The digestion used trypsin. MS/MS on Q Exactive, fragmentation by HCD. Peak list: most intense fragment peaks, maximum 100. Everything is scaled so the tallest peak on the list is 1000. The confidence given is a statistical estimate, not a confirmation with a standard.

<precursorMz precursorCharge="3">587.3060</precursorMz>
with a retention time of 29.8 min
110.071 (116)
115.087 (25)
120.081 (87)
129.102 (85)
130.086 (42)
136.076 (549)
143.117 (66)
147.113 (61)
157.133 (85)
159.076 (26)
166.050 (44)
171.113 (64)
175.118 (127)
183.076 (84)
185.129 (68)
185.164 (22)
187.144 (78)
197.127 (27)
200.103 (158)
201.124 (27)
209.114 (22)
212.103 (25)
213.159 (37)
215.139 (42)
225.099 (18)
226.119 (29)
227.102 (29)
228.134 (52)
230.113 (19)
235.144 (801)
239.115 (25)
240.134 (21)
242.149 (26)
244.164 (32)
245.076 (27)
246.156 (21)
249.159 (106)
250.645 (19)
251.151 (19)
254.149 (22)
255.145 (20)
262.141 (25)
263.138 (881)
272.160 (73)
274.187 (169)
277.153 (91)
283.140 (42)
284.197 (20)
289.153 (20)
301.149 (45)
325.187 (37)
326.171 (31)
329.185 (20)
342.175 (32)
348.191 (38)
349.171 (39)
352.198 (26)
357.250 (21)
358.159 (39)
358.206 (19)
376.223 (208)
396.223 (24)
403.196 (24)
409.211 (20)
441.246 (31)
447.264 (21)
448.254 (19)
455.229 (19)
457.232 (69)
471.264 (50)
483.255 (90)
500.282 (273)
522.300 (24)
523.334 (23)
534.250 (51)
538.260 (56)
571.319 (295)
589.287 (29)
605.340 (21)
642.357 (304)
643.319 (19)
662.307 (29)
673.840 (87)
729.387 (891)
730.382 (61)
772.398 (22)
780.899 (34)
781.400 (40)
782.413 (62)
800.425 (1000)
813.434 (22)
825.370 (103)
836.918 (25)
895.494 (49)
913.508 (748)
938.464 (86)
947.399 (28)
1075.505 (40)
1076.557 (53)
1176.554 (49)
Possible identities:
1. AQTLGITHLYQGQSDK | secure
Formula: C76H122N22O26 | Monoisotopic mass: 1758.8901 Da | Error: +3.5 ppm | Matched intensity: 20% | Cleavages seen: 14 of 15 | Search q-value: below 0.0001 | Neutral mass: 1758.896 Da
Peak assignments: 110.071 (H immonium); 129.102 (y1-18); 130.086 (y1-17); 136.076 (Y immonium); 147.113 (y1); 183.076 (b2-17); 200.103 (b2); 230.113 (y4-18^2+); 239.115 (y4^2+); 262.141 (y2); 283.140 (b3-18); 301.149 (b3); 349.171 (y3); 396.223 (b4-18); 471.264 (b5); 534.250 (y5); 538.260 (y9^2+); 662.307 (y6); 673.840 (y12^2+); 730.382 (y13^2+); 772.398 (y14-17^2+); 780.899 (y14^2+); 781.400 (y14^2+ iso1); 825.370 (y7); 938.464 (y8); 1075.505 (y9); 1176.554 (y10)